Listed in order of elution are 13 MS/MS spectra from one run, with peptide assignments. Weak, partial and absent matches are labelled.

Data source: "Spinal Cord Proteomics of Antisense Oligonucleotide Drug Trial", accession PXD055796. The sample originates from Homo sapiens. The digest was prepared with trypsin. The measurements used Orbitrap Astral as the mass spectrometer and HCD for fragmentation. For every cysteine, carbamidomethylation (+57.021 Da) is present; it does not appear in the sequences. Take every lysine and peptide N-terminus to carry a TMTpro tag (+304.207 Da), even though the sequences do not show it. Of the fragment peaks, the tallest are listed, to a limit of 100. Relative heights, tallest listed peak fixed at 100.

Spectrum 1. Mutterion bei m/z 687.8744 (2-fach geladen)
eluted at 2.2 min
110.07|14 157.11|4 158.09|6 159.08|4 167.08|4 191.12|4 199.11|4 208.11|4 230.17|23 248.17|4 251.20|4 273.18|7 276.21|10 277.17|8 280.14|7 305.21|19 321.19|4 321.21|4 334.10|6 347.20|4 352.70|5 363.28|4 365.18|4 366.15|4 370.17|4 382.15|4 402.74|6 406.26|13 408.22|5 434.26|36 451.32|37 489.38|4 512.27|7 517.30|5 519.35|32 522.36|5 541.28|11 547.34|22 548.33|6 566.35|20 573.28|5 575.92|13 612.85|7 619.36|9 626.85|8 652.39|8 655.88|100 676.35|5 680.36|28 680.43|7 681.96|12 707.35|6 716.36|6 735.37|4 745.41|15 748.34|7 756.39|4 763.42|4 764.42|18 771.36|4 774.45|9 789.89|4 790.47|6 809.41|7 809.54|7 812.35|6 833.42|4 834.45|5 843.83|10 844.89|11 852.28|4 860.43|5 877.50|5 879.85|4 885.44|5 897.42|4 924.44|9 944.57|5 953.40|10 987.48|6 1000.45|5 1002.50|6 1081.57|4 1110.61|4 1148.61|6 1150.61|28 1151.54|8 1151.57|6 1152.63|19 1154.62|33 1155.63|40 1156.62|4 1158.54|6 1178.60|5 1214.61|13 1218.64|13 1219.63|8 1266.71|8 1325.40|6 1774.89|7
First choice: no confident match

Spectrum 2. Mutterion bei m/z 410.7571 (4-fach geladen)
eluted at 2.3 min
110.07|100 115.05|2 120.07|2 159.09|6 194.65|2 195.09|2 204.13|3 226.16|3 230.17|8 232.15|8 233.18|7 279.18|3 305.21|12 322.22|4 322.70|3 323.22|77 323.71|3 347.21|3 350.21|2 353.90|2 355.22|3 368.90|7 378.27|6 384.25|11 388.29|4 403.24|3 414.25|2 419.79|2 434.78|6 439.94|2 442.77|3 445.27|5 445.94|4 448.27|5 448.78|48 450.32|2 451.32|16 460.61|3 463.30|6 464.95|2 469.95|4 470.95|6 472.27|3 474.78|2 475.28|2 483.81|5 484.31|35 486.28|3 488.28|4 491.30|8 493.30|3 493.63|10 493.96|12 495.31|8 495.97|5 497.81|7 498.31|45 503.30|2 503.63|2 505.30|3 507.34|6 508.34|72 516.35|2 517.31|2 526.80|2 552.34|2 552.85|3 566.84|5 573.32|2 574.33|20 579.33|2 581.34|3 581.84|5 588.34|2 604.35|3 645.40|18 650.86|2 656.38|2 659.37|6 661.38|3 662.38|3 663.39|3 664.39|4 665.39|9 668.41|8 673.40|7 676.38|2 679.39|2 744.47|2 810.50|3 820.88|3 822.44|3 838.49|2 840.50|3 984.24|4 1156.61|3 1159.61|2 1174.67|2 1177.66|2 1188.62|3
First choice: unassigned

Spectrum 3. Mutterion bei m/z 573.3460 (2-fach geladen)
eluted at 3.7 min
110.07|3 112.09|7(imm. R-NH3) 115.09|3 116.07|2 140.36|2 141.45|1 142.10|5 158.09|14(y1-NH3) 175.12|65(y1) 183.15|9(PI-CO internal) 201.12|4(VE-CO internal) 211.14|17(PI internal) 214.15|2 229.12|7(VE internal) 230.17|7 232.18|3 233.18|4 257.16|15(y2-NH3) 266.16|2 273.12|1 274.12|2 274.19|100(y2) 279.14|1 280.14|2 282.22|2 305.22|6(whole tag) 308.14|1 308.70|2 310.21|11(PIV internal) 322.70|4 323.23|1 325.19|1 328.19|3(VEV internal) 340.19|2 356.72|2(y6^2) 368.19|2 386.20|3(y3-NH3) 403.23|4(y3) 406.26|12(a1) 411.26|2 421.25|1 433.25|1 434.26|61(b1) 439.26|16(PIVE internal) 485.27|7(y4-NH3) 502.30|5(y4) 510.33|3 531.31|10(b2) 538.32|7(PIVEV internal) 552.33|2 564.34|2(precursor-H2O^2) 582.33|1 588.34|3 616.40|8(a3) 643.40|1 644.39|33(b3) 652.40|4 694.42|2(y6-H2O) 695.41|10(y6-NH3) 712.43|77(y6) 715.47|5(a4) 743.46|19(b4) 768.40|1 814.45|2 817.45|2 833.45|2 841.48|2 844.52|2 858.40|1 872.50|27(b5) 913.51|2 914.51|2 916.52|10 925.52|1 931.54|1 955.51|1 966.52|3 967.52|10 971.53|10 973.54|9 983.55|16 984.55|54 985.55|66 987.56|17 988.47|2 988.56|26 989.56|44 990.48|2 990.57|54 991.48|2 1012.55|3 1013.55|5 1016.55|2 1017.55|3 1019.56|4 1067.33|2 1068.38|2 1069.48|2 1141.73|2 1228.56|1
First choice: EPIVEVR (likely)

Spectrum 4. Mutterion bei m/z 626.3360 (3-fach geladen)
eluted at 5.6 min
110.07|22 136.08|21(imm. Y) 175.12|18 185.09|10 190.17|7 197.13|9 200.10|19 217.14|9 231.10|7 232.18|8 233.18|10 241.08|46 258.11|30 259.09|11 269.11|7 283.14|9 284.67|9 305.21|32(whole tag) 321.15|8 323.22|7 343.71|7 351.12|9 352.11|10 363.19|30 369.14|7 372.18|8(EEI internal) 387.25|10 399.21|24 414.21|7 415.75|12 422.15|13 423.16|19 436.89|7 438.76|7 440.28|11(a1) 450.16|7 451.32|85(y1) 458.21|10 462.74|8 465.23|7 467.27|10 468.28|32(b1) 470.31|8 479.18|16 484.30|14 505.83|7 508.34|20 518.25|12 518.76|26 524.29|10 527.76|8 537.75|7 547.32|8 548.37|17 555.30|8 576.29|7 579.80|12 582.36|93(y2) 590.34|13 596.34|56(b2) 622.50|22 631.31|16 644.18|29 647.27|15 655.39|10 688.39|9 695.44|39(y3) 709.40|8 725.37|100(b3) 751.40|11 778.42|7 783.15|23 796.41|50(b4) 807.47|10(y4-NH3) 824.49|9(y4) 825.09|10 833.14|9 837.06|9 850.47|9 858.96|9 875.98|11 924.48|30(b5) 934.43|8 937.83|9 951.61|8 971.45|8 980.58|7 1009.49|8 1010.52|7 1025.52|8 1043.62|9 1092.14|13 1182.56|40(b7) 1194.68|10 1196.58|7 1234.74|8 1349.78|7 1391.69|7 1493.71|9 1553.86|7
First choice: YQEAQEEIMK (confident)
Precursor error: -1.9 ppm

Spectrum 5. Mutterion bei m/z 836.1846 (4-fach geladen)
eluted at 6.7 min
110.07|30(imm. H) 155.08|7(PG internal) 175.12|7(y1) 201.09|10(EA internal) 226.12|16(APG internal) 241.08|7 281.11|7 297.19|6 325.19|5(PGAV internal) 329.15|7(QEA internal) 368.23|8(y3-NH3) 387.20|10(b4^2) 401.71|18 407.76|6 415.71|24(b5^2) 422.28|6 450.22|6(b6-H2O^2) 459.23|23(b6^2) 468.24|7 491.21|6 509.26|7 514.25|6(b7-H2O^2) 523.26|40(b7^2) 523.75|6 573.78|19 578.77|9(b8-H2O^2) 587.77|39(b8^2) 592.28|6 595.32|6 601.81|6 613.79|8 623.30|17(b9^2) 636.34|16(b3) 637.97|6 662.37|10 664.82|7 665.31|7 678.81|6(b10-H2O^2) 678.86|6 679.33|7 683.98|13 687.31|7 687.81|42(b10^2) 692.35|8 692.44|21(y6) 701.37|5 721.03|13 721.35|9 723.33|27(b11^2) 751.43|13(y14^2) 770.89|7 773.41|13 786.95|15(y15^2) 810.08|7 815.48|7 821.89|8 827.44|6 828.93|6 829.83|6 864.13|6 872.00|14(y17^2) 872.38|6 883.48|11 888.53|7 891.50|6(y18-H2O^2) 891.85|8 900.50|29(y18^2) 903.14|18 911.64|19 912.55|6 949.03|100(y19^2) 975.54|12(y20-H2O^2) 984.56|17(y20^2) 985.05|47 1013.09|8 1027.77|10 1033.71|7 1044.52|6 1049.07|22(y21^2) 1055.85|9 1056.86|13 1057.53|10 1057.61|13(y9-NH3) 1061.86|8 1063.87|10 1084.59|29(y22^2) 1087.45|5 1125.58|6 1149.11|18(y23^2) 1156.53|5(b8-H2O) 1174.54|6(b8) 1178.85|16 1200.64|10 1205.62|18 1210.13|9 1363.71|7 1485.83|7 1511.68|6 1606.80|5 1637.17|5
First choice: EMAHGSQEAEAPGAVAGAAEVPREPPILPR (confident)
Precursor error: -2.0 ppm

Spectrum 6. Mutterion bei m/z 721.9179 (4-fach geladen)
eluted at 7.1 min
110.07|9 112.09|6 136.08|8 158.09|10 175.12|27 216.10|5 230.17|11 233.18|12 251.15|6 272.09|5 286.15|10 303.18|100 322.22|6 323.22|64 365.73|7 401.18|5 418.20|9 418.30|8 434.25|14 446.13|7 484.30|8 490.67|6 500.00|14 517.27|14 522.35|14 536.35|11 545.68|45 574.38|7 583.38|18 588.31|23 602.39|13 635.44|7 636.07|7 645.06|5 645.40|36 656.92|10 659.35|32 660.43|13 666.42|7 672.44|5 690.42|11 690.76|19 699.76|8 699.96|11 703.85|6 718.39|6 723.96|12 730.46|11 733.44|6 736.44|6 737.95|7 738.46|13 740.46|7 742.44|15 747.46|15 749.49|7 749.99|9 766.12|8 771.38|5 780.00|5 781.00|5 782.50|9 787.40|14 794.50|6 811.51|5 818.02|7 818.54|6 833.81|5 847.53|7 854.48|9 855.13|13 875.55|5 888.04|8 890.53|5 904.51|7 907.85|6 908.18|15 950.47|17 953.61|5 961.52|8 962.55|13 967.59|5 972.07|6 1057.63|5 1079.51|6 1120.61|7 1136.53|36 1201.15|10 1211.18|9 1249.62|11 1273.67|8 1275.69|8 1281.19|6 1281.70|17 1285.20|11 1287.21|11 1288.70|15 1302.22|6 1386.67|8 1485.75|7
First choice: none found

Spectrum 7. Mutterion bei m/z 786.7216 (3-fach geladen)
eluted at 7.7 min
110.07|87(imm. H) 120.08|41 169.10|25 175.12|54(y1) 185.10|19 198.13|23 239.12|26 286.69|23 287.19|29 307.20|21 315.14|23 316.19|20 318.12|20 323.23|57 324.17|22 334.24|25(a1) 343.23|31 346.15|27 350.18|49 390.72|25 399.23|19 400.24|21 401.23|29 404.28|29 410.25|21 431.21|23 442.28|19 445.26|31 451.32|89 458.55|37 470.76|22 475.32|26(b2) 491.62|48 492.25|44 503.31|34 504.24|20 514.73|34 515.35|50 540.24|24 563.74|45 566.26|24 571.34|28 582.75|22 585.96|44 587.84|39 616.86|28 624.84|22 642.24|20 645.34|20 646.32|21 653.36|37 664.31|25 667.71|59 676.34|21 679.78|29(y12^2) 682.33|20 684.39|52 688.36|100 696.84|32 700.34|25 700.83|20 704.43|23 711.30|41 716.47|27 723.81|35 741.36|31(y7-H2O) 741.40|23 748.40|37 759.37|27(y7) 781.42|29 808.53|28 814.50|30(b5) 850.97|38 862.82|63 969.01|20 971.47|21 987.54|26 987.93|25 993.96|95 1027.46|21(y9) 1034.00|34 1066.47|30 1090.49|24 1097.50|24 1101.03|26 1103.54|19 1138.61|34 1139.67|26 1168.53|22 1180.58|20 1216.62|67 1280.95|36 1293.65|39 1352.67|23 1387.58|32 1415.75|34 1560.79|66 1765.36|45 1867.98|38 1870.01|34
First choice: GLPLEVSSEDHMDDGSPIR (unlikely)

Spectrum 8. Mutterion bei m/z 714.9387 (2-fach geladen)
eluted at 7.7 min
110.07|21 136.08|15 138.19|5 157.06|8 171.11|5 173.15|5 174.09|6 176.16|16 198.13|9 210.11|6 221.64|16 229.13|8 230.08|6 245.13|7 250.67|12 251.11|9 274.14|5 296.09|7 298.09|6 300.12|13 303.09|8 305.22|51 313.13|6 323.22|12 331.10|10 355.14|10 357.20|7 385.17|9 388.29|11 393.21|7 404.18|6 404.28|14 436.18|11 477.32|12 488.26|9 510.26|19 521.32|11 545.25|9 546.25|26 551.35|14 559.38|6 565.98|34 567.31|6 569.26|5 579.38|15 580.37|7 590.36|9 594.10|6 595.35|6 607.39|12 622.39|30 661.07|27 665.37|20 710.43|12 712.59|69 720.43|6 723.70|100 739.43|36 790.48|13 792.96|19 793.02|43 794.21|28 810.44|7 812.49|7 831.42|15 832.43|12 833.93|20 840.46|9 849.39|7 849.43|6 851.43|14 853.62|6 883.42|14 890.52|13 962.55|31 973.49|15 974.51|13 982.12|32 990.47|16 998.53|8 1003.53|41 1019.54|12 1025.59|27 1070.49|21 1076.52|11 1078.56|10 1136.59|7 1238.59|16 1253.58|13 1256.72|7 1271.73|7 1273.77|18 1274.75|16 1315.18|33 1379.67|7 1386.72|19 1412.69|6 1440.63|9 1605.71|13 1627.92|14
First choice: no reliable match

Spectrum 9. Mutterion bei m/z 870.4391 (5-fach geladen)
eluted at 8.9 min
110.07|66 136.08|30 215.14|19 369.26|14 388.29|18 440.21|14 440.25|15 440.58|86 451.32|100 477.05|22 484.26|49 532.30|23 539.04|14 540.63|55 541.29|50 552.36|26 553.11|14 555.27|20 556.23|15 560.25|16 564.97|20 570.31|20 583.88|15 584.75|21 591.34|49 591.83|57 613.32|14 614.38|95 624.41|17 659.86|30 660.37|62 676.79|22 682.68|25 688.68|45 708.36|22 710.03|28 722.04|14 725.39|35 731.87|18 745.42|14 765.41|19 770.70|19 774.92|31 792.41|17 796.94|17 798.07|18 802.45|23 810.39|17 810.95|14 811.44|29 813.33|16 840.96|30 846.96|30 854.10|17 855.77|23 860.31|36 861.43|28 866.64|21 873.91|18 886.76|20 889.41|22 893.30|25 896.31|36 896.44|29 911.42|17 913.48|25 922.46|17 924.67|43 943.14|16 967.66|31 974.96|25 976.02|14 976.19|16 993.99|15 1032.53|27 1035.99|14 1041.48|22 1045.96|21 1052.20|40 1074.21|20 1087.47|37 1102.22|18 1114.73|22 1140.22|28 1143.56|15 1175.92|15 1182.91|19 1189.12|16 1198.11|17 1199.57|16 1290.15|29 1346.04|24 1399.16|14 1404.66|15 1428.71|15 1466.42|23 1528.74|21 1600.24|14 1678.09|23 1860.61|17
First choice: unidentified

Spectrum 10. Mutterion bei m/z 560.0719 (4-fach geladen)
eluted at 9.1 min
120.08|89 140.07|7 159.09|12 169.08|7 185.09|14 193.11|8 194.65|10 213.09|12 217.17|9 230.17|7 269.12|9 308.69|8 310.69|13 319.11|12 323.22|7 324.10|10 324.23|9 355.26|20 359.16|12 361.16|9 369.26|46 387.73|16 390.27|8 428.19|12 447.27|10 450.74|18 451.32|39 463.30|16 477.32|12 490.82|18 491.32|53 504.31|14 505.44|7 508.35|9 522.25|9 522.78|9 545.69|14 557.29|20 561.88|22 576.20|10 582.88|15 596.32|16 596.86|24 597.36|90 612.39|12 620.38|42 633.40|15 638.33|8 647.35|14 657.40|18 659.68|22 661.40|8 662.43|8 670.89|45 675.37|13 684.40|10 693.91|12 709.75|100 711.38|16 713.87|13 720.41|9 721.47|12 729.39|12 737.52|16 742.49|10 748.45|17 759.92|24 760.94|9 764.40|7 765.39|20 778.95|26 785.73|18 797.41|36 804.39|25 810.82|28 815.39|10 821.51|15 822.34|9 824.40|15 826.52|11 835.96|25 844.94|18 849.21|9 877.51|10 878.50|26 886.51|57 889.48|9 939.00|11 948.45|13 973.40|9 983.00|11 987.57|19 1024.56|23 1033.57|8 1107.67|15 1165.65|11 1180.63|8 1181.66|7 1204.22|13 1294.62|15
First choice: not identified

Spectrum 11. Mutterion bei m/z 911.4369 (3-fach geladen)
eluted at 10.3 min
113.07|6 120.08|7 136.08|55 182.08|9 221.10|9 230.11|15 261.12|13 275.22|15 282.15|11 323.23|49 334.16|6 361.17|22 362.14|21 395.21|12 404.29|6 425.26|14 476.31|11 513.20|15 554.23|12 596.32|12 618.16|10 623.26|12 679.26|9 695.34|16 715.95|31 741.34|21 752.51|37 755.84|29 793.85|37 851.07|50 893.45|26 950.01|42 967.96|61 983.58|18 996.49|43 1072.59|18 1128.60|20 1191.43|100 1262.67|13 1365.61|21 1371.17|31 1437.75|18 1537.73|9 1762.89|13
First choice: no confident match

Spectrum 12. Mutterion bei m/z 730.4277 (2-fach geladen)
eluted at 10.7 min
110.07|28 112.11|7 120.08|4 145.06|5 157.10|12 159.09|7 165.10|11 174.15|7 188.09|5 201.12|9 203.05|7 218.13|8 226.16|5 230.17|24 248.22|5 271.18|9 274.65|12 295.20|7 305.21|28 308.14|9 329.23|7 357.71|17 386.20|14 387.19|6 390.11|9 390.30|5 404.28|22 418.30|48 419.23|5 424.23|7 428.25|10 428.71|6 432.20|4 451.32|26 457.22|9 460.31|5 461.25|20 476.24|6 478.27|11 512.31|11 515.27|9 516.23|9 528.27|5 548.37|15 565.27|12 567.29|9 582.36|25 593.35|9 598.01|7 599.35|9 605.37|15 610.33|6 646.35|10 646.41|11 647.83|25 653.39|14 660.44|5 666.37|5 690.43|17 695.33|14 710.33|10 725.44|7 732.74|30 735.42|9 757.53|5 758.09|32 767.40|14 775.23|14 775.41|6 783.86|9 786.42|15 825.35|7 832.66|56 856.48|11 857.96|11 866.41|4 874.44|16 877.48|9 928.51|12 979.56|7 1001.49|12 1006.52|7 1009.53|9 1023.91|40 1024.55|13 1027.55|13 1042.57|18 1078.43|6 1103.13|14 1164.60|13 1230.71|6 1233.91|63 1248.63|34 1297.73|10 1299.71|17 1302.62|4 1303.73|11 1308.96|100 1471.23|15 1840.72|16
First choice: no reliable match

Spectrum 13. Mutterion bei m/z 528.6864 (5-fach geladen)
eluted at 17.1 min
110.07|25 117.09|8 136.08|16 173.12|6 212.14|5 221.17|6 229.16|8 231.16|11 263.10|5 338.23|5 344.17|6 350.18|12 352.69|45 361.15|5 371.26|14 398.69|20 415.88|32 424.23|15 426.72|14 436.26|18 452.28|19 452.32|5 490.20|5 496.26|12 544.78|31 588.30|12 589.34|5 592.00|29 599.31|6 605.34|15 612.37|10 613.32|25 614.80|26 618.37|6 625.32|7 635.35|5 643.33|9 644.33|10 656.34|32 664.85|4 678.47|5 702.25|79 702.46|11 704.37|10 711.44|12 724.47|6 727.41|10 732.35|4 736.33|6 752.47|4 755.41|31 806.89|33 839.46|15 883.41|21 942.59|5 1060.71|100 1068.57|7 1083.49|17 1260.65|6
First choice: not identified